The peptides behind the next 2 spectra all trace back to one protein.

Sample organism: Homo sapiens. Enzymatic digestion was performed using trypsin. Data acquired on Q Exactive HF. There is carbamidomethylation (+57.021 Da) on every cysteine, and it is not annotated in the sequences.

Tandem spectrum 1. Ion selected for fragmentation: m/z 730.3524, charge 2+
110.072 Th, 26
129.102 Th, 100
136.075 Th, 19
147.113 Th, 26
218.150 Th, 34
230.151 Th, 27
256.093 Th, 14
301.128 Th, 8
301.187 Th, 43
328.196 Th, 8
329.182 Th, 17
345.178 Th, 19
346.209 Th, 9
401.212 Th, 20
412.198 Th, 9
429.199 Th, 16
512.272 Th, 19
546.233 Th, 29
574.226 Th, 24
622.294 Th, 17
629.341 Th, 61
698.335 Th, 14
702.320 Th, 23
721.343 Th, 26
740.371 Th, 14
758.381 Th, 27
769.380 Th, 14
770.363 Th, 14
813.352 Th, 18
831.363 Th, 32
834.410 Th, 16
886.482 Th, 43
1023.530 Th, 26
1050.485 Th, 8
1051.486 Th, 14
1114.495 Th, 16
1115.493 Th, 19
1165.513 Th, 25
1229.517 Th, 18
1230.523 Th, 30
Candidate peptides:
#1 GTDYHKQ[Deamidated]PWQAK | 0.99
Assignments:
147.113	y1 +K
218.150	y2 +A
346.209	y3 +Q
629.341	y5 +PW
758.381	y6 +Q[Deamidated]
886.482	y7 +K
1023.530	y8 +H
512.272	y8++
574.226	b5
702.320	b6 +K
831.363	b7 +Q[Deamidated]
1114.495	b9 +PW
129.102	y1-H2O
328.196	y3-H2O
329.182	y3-NH3
256.093	b3-H2O
813.352	b7-H2O
546.233	a5
721.343	prec-H2O++
301.128	internal-YH
412.198	internal-PWQ
110.072	H immonium
136.075	Y immonium
1115.493	b9 isotope

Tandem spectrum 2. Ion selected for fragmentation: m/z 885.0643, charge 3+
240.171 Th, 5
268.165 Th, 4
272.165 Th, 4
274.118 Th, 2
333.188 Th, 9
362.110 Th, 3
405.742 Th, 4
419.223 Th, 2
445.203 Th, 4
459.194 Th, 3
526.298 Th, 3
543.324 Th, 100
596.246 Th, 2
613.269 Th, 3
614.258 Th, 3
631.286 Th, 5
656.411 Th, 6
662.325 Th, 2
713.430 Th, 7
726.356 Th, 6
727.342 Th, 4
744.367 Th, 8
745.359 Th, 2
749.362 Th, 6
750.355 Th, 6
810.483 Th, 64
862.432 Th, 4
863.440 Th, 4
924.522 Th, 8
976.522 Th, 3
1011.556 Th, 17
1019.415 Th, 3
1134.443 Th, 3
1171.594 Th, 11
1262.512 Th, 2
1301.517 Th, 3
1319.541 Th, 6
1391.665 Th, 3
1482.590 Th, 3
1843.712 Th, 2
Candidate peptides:
#1 WSGQTAICDN[Deamidated]GAGYCSNPGIPIGTR | 0.98
Assignments:
333.188	y3 +GTR
543.324	y5 +PI
272.165	y5++
656.411	y6 +I
713.430	y7 +G
810.483	y8 +P
405.742	y8++
924.522	y9 +N
1011.556	y10 +S
1171.594	y11 +C
1391.665	y13 +GY
274.118	b2 +WS
459.194	b4 +GQ
631.286	b6 +TA
744.367	b7 +I
1019.415	b9 +CD
1134.443	b10 +N[Deamidated]
1262.512	b12 +GA
1319.541	b13 +G
1482.590	b14 +Y
1843.712	b17 +CSN
526.298	y5-NH3
613.269	b6-H2O
614.258	b6-NH3
726.356	b7-H2O
727.342	b7-NH3
1301.517	b13-H2O
268.165	internal-PGI
362.110	internal-CSN

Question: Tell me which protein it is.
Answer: Complement factor B (CFB, P00751).

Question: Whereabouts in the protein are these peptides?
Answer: WSGQTAICDNGAGYCSNPGIPIGTR (151-175), GTDYHKQPWQAK (487-498).

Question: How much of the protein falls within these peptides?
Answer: Covered: 37 of 764 residues = 5%.